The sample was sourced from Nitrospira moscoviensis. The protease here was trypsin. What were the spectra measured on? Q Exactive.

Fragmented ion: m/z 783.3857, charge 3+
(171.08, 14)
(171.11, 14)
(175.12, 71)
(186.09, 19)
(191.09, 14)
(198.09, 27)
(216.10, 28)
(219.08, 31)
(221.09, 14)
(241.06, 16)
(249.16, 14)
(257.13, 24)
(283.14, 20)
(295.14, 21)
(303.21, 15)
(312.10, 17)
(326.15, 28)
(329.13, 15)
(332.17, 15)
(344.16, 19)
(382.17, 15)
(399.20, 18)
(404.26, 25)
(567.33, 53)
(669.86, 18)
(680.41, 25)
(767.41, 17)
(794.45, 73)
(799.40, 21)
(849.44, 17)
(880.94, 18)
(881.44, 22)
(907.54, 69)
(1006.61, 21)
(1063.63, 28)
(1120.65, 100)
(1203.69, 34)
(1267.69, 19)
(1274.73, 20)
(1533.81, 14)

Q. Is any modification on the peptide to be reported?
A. Yes. To report: oxidation on M12.

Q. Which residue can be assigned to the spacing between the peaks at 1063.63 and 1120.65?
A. Subtraction gives 57.02, which matches the residue mass of glycine (G) (57.02).

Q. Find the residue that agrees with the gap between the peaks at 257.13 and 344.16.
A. For a gap of 87.03, the match is serine (S), with residue mass 87.03.

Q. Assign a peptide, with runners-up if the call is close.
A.
#1 GAQSMLYGSDAM[Oxidation]GGVINIYTKR - 0.99

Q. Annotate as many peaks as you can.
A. 175.12 is y1 | 191.09 is internal SM-CO | 198.09 is internal QS-H2O | 216.10 is internal QS | 219.08 is internal SM | 221.09 is internal YG | 257.13 is b3 | 303.21 is y2 | 326.15 is b4-H2O | 332.17 is internal SML | 344.16 is b4 | 404.26 is y3 | 567.33 is y4 | 669.86 is y12++ | 680.41 is y5 | 767.41 is y15-CH4SO++ | 794.45 is y6 | 799.40 is y15++ | 880.94 is y16++ | 881.44 is y16++ iso1 | 907.54 is y7 | 1006.61 is y8 | 1063.63 is y9 | 1120.65 is y10 | 1203.69 is y11-CH4SO | 1267.69 is y11 | 1533.81 is y15-CH4SO

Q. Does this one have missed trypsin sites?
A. 1 found, after K21.

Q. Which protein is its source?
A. Putative Vitamin B12 transporter BtuB (NITMOv2_1830, A0A0K2GBC1), residues 147 to 168.

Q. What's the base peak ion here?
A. The signal at m/z 1120.65 is annotated y10: the last 10 residues (GGVINIYTKR), charge 1+.

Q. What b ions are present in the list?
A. b3 and b4.